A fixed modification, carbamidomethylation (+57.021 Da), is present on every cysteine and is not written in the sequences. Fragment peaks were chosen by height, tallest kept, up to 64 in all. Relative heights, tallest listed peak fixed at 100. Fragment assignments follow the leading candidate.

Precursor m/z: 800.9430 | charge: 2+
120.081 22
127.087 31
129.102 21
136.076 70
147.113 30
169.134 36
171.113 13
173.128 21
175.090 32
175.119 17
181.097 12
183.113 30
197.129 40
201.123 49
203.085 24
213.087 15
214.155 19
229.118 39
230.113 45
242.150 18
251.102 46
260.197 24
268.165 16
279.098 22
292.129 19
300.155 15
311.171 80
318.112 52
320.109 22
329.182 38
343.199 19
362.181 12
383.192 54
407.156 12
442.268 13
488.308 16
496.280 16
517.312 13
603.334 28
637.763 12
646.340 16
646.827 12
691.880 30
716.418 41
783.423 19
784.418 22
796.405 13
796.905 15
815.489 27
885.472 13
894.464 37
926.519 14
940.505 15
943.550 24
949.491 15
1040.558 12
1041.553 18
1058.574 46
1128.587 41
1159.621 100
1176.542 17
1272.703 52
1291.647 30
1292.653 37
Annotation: 147.113: y1 +K, 260.197: y2 +L, 488.308: y4 +EV, 603.334: y5 +D, 716.418: y6 +I, 815.489: y7 +V, 943.550: y8 +Q, 1058.574: y9 +D, 1159.621: y10 +T, 1272.703: y11 +L, 201.123: b2 +VT, 329.182: b3 +Q, 442.268: b4 +L, 885.472: b8, 129.102: y1-H2O, 926.519: y8-NH3, 1040.558: y9-H2O, 1041.553: y9-NH3, 691.880: y12-H2O++, 183.113: b2-H2O, 311.171: b3-H2O, 173.128: a2, 343.199: int TQL
Match: VTQLTDQVIDEVLK
Estimated probability: 0.99
Other candidates: none
Modified residues: none | Theoretical neutral mass: 1599.8720 Da | Mass error: -0.3 ppm | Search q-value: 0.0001 | Organism: Giardia intestinalis | Residues the ladder does not order: V1-T2, E11-V12

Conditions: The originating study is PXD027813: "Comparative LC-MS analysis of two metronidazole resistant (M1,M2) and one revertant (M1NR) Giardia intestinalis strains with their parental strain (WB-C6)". Species sampled: Giardia lamblia ATCC 50803. Digestion protease: trypsin. MS instrument: Q Exactive Plus | fragmentation: HCD.